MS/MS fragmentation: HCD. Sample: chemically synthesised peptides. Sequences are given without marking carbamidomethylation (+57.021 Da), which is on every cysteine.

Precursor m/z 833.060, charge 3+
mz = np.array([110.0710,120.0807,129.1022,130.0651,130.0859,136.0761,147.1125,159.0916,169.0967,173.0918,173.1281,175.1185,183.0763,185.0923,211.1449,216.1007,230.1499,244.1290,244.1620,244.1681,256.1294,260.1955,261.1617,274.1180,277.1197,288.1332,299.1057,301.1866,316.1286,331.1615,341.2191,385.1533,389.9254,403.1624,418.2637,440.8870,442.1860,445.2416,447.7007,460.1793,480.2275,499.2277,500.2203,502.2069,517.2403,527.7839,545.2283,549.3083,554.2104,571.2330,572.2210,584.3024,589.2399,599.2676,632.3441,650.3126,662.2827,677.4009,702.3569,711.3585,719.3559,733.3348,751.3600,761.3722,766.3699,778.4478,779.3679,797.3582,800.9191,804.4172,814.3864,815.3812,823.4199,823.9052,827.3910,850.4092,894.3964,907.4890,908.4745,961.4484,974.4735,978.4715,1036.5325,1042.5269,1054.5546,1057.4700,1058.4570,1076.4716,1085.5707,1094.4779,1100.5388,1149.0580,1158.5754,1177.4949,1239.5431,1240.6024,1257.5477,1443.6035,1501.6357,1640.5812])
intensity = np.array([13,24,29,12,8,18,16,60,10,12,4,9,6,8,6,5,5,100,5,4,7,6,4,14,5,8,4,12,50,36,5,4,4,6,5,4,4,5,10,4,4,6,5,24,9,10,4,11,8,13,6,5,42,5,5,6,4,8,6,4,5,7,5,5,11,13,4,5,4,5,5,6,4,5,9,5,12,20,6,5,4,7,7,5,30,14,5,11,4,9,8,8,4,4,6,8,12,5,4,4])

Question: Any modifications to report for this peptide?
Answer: No, nothing to report.

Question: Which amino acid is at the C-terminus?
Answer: K = lysine.

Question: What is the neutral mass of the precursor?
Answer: 2496.158 Da, which is the difference m/z − 1.00728 multiplied by 3.

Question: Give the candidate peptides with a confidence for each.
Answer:
* EAPSGTHAVEDYWFETKMSALK (99%)

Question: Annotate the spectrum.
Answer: 147.11 y_1 | 260.20 y_2 | 418.26 y_4 | 549.31 y_5 | 677.40 y_6 | 778.45 y_7 | 907.49 y_8 | 1054.55 y_9 | 527.78 y_9++ | 702.36 y_11++ | 1100.54 y_19++ | 1149.06 y_20++ | 766.37 y_20+++ | 442.19 b_5 | 850.41 b_9 | 1094.48 b_11 | 1257.55 b_12 | 1443.60 b_13 | 129.10 y_1-H2O | 130.09 y_1-NH3 | 445.24 y_8-H2O++ | 1036.53 y_9-H2O | 751.36 y_12-NH3++ | 815.38 y_13-H2O++ | 183.08 b_2-H2O | 662.28 b_7-H2O | 733.33 b_8-H2O | 961.45 b_10-H2O | 1076.47 b_11-H2O | 1239.54 b_12-H2O | 173.09 a_2 | 827.39 p-NH3+++ | 256.13 int. APS | 110.07 imm. H | 120.08 imm. F | 136.08 imm. Y | 159.09 imm. W